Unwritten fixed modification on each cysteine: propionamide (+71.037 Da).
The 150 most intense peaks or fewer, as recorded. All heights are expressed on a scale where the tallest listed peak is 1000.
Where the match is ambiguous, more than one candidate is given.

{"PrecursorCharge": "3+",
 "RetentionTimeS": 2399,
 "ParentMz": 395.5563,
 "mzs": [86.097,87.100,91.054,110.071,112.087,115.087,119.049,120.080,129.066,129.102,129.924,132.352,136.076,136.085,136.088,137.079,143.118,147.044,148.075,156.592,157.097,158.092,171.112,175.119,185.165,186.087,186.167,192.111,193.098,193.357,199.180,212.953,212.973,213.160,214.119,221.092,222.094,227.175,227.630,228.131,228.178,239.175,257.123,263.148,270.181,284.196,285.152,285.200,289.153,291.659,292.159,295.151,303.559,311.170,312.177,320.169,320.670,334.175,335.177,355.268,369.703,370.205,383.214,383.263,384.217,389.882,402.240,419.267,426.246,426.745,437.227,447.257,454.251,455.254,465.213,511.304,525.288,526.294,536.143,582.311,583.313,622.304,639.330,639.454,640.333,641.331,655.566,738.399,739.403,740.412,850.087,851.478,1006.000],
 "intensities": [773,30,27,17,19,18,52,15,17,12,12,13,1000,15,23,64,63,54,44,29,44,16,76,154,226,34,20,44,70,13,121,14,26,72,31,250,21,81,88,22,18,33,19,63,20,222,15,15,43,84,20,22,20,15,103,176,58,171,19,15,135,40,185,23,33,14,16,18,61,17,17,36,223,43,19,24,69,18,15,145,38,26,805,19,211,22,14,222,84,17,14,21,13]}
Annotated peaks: y1 +R (175.119), y2 +H (312.177), y2^2 (156.592), y3 +A (383.214), y3^2 (192.111), y4 +A (454.251), y4^2 (227.630), y5 +A (525.288), y5^2 (263.148), y6 +G (582.311), y6^2 (291.659), y7 +G (639.330), y7^2 (320.169), y8 +V (738.399), y8^2 (369.703), y9 +L (851.478), y9^2 (426.246), b2 +YG (221.092), b3 +L (334.175), b4 +L (447.257), y1-17 (158.092), y2-17 (295.151), y4-17 (437.227), y7-17 (622.304), a2 (193.098), a4 (419.267), prec-17^3 (389.882), internal GA (129.066), internal VG-28 (129.102), internal GL-28 (143.118), internal VG (157.097), internal GL (171.112), internal LV-28 (185.165), internal GGA (186.087), internal LL-28 (199.180), internal LV (213.160), internal VGG (214.119), internal LL (227.175), internal GGAA (257.123), internal LVG (270.181), internal GLL (284.196), internal GLLV (383.263), immonium L/I (86.097), immonium H (110.071), immonium R-17 (112.087), immonium Y (136.076), immonium L/I iso1 (87.100), immonium Y iso1 (137.079), internal LV-28 iso1 (186.167), b2 iso1 (222.094), y4^2 iso1 (228.131), internal LL iso1 (228.178), internal GLL iso1 (285.200), y6^2 iso1 (292.159), y7^2 iso1 (320.670), b3 iso1 (335.177), y8^2 iso1 (370.205), y3 iso1 (384.217), y9^2 iso1 (426.745), y4 iso1 (455.254), y5 iso1 (526.294), y6 iso1 (583.313), y7 iso1 (640.333), y7 iso2 (641.331), y8 iso1 (739.403), y8 iso2 (740.412)
Leading candidate: YGLLVGGAAAHR [firm, 99%]
PTMs: none; Elemental formula: C53H85N17O14; Calculated monoisotopic mass: 1183.6462 Da; Error: +0.7 ppm; Intensity explained: 92%; Cleavages seen: 10 of 11; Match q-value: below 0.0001; Source protein: Nicotinate-nucleotide pyrophosphorylase [carboxylating] (QPRT, Q3T063); Order not shown by the fragments: Y1-G2

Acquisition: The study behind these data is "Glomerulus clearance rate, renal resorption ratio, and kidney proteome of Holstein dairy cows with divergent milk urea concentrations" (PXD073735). The sample was taken from Bos taurus. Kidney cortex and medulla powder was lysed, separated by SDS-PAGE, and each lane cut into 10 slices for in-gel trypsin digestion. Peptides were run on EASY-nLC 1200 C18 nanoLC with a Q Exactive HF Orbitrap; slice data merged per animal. Experimental condition: strain: German Holstein; material: kidney cortex and medulla; medium: total mixed ration, 15% crude protein. The peptides come from proteins digested with trypsin. Instrument | Q Exactive HF.